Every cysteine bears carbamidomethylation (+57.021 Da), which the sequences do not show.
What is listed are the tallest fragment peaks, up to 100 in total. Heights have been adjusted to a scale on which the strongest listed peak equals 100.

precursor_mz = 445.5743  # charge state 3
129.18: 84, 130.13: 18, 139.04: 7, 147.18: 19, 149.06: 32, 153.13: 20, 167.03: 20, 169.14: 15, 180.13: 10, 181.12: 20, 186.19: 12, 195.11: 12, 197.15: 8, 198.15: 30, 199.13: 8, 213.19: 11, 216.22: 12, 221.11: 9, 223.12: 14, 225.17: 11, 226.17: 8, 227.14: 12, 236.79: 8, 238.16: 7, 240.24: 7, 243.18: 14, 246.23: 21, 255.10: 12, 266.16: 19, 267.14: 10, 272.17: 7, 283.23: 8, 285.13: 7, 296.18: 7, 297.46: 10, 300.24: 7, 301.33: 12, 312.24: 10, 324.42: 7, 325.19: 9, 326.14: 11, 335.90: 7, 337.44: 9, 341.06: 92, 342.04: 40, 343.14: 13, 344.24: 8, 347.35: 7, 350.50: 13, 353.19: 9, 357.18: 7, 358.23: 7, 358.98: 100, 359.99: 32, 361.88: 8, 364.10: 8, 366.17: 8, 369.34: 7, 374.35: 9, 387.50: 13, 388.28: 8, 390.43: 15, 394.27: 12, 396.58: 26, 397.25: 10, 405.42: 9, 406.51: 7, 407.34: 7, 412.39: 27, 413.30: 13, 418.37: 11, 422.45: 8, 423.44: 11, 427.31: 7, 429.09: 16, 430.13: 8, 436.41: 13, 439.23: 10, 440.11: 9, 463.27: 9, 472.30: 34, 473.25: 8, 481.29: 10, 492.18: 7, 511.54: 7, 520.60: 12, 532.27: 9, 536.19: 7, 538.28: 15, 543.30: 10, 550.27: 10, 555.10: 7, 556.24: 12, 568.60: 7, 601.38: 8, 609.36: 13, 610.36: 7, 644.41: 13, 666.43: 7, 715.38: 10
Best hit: KS[Phospho]PVKATAPEVK
Estimated probability: 98%
Mods: phosphorylation on S2
Bond coverage: 8 of 11
Source protein: Neurofilament medium polypeptide (NEFM, P07197)
Residues: 510-521
Precursor neutral mass: 1333.701 Da
Stretches of unproven order: K1-S2, P3-V4, P9-E10
Annotated peaks: {"y1": 147.18, "y2": 246.23, "y4": 472.30, "y5": 543.30, "y6": 644.41, "y7": 715.38, "y8 2+": 422.45, "y10 2+": 520.60, "b2": 296.18, "b4": 492.18, "y1-H2O": 129.18, "y11-H3PO4 2+": 555.10, "b4-H3PO4": 394.27, "b6-H3PO4 2+": 297.46, "y4 iso1": 473.25}

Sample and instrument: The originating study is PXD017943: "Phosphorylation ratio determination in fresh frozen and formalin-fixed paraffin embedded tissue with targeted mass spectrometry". organism=Homo sapiens. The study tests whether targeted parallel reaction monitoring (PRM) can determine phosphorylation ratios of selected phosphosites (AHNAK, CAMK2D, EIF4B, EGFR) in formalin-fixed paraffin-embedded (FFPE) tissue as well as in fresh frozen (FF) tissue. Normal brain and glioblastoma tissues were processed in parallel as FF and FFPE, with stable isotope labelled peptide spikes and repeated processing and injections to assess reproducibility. Sample conditions: material: fresh frozen brain tissue; clinical group: normal brain. Instrument = Orbitrap Fusion Lumos. Expect fragment mass errors of up to 0.5 m/z.